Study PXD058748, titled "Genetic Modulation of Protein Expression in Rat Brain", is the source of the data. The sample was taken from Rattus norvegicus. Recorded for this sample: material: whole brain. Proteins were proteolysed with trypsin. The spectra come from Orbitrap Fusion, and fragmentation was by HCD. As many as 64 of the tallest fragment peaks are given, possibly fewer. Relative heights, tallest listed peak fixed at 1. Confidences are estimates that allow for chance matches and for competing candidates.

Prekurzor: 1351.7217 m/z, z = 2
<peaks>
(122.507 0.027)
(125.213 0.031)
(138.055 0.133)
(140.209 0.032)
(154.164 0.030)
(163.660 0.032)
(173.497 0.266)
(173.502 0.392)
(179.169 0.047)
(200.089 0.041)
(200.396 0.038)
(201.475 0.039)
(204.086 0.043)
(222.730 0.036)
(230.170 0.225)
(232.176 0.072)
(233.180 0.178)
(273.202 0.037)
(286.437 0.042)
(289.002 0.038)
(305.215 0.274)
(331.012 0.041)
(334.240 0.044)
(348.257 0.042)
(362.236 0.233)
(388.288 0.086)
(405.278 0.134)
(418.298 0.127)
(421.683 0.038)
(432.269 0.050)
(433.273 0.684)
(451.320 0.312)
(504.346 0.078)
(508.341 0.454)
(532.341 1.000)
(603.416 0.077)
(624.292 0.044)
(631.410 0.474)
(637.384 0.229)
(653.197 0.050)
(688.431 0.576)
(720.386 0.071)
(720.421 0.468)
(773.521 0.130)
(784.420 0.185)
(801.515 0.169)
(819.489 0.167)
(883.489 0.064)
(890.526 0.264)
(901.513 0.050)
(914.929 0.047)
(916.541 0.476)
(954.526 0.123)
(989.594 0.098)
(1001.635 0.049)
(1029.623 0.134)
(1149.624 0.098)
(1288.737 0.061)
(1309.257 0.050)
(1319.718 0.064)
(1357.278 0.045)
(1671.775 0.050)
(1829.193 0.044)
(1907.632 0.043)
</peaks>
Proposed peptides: {"[TMTpro]-GAVVGIDLGTTNSC[Carbamidomethyl]VAVM[Oxidation]EGK[TMTpro]": "high"}
Mods: a TMTpro tag on the N-terminus, carbamidomethylation on C14, oxidation on M18 and a TMTpro tag on K21 | Theoretical neutral mass: 2701.4276 Da | Error: +0.5 ppm | Intensity explained: 73% | Backbone bonds with an ion: 15 of 20 | Source protein: Stress-70 protein, mitochondrial (Hspa9, P48721) | Organism: Rattus norvegicus | Precursor neutral mass: 2701.429 Da | Order not fixed by the main ion series: G9-T11, N12-V15
Annotated peaks: y1 451.320, y2 508.341, y3 637.384, y4 784.420, y5 883.489, y6 954.526, b1 362.236, b2 433.273, b3 532.341, b4 631.410, b5 688.431, b6 801.515, b7 916.541, b8 1029.623, b11 1288.737, y4-CH4SO 720.421, y5-CH4SO 819.489, y6-CH4SO 890.526, y7-CH4SO 989.594, y8-CH4SO 1149.624, a1 334.240, a2 405.278, a3 504.346, a4 603.416, a6 773.521, a8 1001.635, prec-CH4SO^2 1319.718, whole tag 305.215